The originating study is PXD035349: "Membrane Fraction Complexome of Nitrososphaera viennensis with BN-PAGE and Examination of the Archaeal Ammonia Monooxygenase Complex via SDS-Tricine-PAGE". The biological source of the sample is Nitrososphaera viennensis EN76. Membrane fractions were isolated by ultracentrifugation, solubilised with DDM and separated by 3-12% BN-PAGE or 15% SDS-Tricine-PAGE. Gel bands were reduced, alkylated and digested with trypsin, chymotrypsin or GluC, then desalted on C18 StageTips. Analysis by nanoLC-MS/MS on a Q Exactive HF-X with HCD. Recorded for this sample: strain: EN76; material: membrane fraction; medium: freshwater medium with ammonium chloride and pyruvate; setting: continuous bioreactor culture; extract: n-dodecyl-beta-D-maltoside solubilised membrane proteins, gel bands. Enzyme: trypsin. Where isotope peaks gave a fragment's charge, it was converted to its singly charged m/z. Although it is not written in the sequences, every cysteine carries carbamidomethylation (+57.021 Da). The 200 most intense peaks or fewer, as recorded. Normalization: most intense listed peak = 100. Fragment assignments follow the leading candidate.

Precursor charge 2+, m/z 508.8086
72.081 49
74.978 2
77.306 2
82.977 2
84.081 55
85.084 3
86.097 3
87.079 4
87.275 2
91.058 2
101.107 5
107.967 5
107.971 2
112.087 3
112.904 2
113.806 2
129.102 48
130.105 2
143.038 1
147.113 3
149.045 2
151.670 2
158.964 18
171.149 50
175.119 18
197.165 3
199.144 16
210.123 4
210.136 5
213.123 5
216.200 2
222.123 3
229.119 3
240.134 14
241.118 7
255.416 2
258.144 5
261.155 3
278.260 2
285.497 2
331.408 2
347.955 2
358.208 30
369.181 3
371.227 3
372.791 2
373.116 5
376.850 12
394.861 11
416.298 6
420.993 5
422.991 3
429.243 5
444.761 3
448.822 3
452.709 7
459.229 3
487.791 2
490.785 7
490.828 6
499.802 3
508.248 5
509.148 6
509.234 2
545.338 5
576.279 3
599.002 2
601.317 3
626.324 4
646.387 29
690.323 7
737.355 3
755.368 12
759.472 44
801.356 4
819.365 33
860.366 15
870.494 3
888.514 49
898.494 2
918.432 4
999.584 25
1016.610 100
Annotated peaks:
- y1 +R, 175.12
- y3 +IK, 416.30
- y4 +E, 545.34
- y5 +T, 646.39
- y6 +I, 759.47
- y7 +E, 888.51
- y7²⁺, 444.76
- b2 +KE, 258.14
- b3 +I, 371.23
- b5 +TE, 601.32
- y7-H2O, 870.49
- b2-H2O, 240.13
- b2-NH3, 241.12
- a1, 101.11
- parent-H2O²⁺, 499.80
- parent, 1016.61
- Imm-K-NH3, 84.08
- Imm-L/I, 86.10
- Imm-R-NH3, 112.09
- Imm-K-NH3 iso1, 85.08
Best candidate: KEITEIKR (prob. 99%)
Formula: C44H81N13O14
Mass error: +0.1 ppm
From protein: Uncharacterized protein (NVIE_015230, A0A060HJS5)
Position in protein: 6-13
Protein's organism: Nitrososphaera viennensis
Observed mass: 1015.603 Da